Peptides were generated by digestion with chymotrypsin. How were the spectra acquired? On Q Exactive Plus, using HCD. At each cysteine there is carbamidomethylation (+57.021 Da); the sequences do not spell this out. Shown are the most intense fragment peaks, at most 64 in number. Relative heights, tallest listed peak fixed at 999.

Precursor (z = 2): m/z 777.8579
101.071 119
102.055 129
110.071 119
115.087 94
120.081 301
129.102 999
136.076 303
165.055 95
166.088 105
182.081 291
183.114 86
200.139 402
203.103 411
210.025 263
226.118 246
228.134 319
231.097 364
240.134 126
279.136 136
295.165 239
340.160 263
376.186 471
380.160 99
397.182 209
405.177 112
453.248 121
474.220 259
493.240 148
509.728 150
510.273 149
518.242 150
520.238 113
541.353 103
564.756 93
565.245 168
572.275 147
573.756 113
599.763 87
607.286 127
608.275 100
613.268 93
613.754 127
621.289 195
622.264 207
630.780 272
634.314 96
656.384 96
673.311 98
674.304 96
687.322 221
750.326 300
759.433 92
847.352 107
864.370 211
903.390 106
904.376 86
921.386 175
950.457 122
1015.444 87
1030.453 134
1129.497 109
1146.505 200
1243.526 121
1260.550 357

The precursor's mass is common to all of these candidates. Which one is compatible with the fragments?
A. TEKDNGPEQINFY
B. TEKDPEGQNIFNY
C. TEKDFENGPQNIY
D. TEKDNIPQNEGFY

Choice C, TEKDFENGPQNIY.

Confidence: near certain
Matched peaks:
mz,ion
203.103,a2
200.139,internal NI-CO
231.097,b2
1260.550,b11
228.134,internal NI
136.076,imm Y
120.081,imm F
750.326,b6
182.081,y1
630.780,b11++
340.160,internal PQN
474.220,b4
226.118,internal PQ
295.165,y2
687.322,b12++
864.370,b7
397.182,internal NGPQ
622.264,b11-NH3++
1146.505,b10
621.289,b5
921.386,b8
565.245,b10-NH3++
509.728,b9++
102.055,imm E
1243.526,b11-NH3
453.248,internal PQNI
101.071,imm Q
573.756,b10++
520.238,y4-NH3
847.352,b7-NH3
903.390,b8-H2O
634.314,y5
564.756,b10-H2O++
904.376,b8-NH3